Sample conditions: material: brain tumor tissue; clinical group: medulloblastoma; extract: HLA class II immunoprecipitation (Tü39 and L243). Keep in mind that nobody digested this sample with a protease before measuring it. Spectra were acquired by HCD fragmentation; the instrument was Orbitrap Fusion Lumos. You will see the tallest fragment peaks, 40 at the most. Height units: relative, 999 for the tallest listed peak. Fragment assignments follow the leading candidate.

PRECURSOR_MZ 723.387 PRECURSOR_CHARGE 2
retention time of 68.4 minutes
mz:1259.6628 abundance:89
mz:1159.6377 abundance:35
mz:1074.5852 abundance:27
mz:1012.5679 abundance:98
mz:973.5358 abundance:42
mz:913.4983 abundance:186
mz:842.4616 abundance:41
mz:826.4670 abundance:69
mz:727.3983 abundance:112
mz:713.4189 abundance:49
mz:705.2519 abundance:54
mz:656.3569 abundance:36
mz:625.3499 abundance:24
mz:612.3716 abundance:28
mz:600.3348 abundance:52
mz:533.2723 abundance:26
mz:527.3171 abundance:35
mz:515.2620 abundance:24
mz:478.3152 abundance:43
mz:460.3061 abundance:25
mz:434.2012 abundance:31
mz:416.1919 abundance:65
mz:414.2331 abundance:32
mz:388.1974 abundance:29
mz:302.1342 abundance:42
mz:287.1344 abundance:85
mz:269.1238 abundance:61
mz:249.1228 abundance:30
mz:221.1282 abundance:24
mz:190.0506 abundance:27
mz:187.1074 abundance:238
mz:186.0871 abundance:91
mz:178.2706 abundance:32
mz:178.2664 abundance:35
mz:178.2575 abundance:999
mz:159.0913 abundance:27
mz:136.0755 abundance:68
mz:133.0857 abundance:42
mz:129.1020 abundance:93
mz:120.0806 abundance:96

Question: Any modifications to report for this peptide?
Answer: No modification to report.

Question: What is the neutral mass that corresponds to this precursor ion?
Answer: 1444.759 Da [(m/z − 1.00728) × 2].

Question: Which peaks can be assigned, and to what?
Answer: 120.0806 F immonium, 186.0871 b2, 187.1074 y2, 221.1282 internal TF-CO, 249.1228 internal TF, 269.1238 b3-H2O, 287.1344 b3, 302.1342 y3, 414.2331 internal KGLD, 416.1919 b4-H2O, 434.2012 b4, 515.2620 b5-H2O, 533.2723 b5, 600.3348 y6, 713.4189 y7, 842.4616 y8, 913.4983 y9, 1012.5679 y10, 1159.6377 y11, 1259.6628 b12

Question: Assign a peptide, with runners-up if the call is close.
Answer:
#1 ANTFVAELKGLDPA - 0.99

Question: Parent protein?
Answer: Malate dehydrogenase, mitochondrial (MDH2, P40926), residues 177 to 190.

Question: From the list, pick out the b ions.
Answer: b2, b3, b4, b5 and b12.

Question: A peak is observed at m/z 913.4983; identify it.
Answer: The peak at m/z 913.4983 is the ion y9, which here means the last 9 residues (AELKGLDPA), charge 1+.

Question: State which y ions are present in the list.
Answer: y2, y3, y6, y7, y8, y9, y10 and y11.